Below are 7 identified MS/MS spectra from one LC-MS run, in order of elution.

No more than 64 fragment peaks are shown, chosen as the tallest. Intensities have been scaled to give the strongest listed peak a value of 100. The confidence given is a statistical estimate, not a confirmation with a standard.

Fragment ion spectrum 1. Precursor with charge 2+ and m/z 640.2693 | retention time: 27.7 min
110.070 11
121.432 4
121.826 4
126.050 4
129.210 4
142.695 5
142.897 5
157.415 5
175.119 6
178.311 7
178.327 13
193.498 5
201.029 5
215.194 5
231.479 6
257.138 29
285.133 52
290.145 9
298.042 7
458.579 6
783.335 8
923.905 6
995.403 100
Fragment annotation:
y1: 175.12
y2: 290.15
y8: 995.40
b2: 285.13
a2: 257.14
imm H: 110.07
Best candidate: HFPDYQSDDR, 90%
Modifications: none | Precursor error: -1.9 ppm | Species: Rhodotorula toruloides

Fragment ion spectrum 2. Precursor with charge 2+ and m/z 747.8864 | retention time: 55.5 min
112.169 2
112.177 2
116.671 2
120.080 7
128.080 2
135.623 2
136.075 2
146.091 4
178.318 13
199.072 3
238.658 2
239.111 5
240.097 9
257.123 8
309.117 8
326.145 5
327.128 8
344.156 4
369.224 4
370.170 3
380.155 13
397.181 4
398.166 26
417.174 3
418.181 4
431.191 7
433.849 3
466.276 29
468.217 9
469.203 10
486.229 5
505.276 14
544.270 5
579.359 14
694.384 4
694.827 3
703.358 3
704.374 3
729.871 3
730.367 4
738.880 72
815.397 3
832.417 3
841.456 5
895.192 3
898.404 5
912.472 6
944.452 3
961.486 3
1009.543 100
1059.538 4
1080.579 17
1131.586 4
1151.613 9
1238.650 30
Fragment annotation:
y3: 369.22
y4: 466.28
y5: 579.36
y6: 694.38
y7: 841.46
y9: 1009.54
y9++: 505.28
y10: 1080.58
y11: 1151.61
y12: 1238.65
b2: 257.12
b3: 344.16
b5: 486.23
b2-H2O: 239.11
b2-NH3: 240.10
b3-H2O: 326.15
b3-NH3: 327.13
b4-H2O: 397.18
b4-NH3: 398.17
b5-H2O: 468.22
b5-NH3: 469.20
b9-H2O: 898.40
prec-H2O++: 738.88
PAFD internal: 431.19
imm F: 120.08
Best candidate: QQSAAPAFDLPPPR, 99%
Modifications: none | Precursor error: -3.0 ppm

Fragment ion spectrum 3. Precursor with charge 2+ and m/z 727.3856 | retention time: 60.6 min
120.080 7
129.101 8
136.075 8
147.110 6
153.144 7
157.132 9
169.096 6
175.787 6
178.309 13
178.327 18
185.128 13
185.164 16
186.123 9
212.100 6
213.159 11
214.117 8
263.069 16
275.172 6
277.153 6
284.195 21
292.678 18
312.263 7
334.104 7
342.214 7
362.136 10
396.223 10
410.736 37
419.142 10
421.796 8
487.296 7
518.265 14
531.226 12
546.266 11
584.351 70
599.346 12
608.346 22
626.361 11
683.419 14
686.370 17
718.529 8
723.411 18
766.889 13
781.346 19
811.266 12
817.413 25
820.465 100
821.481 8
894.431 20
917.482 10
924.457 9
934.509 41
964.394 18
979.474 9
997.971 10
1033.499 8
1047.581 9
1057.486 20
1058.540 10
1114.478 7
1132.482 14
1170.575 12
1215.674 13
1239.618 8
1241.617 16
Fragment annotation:
y1: 147.11
y6: 781.35
y7: 894.43
y8: 1057.49
y9: 1170.58
y10: 1241.62
b2: 213.16
b3: 284.20
y1-H2O: 129.10
a2: 185.16
imm Y: 136.08
Best candidate: LVALYIDNQNYK, 99%
Modifications: none | Precursor error: -3.2 ppm
Probable co-eluting peptide: LAM[Oxidation]DVTSDDPALNPPHTLGAK/3 at m/z 727.03, with b2 185.13, y3 275.17, y6 626.36, y7 723.41, y8 820.47, y9 934.51, b9 964.39, b11 1132.48, y12 1215.67

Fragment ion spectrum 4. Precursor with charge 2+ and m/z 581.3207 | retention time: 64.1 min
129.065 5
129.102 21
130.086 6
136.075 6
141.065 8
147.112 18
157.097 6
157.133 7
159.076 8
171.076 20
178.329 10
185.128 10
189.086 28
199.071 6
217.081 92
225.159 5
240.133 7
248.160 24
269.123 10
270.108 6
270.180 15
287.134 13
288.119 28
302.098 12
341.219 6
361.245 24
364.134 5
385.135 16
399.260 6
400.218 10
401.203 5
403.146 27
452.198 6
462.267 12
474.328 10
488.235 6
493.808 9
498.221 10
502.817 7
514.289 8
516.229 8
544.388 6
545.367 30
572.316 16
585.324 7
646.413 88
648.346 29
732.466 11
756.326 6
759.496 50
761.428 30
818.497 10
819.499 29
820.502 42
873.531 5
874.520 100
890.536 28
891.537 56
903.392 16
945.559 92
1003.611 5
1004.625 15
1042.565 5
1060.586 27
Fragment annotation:
y1: 147.11
y2: 248.16
y3: 361.25
y4: 474.33
y5: 545.37
y6: 646.41
y7: 759.50
y8: 874.52
y9: 945.56
y10: 1060.59
b2: 217.08
b3: 288.12
b4: 403.15
b5: 516.23
y1-H2O: 129.10
y1-NH3: 130.09
b2-H2O: 199.07
b3-H2O: 270.11
b4-H2O: 385.14
b5-H2O: 498.22
a2: 189.09
a5: 488.24
prec-H2O++: 572.32
AI-CO internal: 157.13
AI internal: 185.13
DAD internal: 302.10
LTAI internal: 399.26
ADLT internal: 401.20
Best candidate: TDADLTAIITK, 99%
Modifications: none | Precursor error: -1.7 ppm

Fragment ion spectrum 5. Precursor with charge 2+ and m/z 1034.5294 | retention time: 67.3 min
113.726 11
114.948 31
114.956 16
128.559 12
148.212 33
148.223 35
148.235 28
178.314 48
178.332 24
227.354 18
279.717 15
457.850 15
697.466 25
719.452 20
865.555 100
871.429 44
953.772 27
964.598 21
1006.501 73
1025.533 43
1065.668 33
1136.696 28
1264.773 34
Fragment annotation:
y6: 697.47
y8: 865.56
y10: 1065.67
y11: 1136.70
y13: 1264.77
prec-H2O++: 1025.53
Best candidate: QASEGEDSGAATVPAPLQVIK, 90%
Modifications: none | Precursor error: -2.0 ppm

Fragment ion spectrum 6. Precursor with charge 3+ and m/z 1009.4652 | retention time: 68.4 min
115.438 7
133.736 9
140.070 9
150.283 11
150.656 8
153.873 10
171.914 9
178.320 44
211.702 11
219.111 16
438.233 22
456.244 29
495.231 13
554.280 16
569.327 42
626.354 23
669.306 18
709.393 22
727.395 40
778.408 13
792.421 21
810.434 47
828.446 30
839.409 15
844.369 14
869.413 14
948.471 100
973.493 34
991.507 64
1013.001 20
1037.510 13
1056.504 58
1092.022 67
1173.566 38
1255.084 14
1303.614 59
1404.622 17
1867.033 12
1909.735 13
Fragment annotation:
y13++: 778.41
y16++: 948.47
y17++: 1013.00
y18++: 1056.50
y19++: 1092.02
y20++: 1173.57
y21++: 1255.08
y22++: 1303.61
y24++: 1404.62
b2: 219.11
Best candidate: AFSDPYYASEPQDFNPLAAEQERPQR, 90%
Modifications: none | Precursor error: -3.5 ppm | Species: Rhodotorula toruloides

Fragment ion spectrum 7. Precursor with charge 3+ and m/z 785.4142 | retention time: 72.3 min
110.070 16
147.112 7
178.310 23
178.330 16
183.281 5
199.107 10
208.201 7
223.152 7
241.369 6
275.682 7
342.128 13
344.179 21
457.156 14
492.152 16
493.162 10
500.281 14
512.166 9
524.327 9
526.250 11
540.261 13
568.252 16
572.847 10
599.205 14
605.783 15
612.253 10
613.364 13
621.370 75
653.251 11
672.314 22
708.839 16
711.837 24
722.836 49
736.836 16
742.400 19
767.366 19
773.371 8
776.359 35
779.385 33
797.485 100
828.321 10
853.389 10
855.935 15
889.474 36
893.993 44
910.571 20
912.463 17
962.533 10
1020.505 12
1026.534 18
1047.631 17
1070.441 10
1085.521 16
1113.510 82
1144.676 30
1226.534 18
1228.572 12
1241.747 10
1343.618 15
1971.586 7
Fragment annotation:
y7: 797.49
y8: 910.57
y9: 1047.63
y9++: 524.33
y10: 1144.68
y10++: 572.85
y11: 1241.75
y11++: 621.37
y16++: 893.99
y17++: 962.53
b5: 568.25
b8: 853.39
b10: 1113.51
b11++: 605.78
b13++: 722.84
b14++: 779.39
a5: 540.26
PT internal: 199.11
imm H: 110.07
Best candidate: ALMDHPTSPYPPHLPIALVER, 90%
Modifications: none | Precursor error: -1.9 ppm | Species: Rhodotorula toruloides

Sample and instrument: Species in the dataset: Yarrowia lipolytica and Rhodotorula toruloides. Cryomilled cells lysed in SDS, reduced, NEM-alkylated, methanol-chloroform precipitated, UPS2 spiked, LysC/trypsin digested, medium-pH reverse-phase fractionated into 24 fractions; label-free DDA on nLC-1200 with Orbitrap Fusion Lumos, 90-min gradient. Recorded for this sample: strain: IFO0880; material: cells; method: label-free data-dependent acquisition, Orbitrap Fusion Lumos. Cleavage enzyme: trypsin. Ions fragmented via HCD.